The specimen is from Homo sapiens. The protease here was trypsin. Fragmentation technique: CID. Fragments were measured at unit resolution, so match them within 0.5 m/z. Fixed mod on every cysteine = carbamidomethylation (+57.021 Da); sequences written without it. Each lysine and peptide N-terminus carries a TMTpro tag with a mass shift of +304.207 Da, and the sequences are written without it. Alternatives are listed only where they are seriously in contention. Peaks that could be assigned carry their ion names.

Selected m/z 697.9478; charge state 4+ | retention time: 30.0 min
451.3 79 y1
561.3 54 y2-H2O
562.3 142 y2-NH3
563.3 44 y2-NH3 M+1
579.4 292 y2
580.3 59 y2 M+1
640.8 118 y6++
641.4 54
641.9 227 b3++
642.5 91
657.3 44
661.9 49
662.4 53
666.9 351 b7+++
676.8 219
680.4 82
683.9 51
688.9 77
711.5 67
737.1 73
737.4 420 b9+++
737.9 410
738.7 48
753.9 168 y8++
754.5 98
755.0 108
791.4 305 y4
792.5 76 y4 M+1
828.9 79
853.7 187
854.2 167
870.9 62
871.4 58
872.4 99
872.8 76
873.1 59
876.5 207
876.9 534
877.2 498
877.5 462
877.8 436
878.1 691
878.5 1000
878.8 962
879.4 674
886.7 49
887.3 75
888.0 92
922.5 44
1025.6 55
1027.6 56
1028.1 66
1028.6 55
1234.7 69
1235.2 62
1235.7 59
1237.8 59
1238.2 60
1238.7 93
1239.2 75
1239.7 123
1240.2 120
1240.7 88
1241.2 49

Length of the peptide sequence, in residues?
Number of residues: 11.

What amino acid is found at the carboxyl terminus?
K, lysine.

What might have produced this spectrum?
IKKPEGKPDQK [confident]

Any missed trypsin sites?
The count is 1, after K2.

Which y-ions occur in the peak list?
y1, y2, y4, y6 and y8.

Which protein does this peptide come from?
Matrin-3 (MATR3, P43243), residues 477 to 487.

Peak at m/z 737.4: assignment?
The signal at m/z 737.4 is annotated b9+++: the first 9 residues (IKKPEGKPD), charge 3+.